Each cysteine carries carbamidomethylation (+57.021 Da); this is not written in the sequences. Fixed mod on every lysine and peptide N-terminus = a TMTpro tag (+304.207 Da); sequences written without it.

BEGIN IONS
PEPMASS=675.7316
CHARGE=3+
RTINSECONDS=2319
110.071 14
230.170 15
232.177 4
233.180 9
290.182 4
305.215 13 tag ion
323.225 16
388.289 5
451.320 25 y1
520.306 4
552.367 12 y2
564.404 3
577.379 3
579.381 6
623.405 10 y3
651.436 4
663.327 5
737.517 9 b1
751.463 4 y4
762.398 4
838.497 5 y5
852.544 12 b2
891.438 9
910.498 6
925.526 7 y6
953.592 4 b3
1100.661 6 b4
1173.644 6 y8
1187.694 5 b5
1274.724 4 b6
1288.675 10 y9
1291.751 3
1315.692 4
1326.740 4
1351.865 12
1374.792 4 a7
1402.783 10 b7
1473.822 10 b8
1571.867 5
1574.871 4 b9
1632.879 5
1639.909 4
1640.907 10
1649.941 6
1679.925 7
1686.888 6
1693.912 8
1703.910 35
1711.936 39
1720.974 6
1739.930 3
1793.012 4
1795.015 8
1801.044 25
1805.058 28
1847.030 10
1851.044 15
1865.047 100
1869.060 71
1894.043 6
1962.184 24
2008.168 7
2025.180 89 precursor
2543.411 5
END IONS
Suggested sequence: KDTFSSQATK - 99%
Mods: only the fixed ones
Elemental formula: C71[13C]21H152N16[15N]6O27
Cleavages seen: 9 of 9
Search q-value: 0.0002
Apparently also in the isolation window: DQDVEPGAPSM(+15.99)GAK/3 at m/z 676.02, with y3 579.381, b3 663.327, b4 762.398, b5 891.438, y6 910.498

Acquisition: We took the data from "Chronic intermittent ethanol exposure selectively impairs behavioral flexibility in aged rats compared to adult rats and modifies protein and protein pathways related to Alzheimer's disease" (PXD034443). The sample was taken from Rattus norvegicus. The sample: material: hippocampus; time: aged (70 weeks old at start); tmt mix: ethanol gavage and water gavage rats; fraction: 12. The protein sample was treated with trypsin for digestion. Acquisition was done on Q Exactive HF.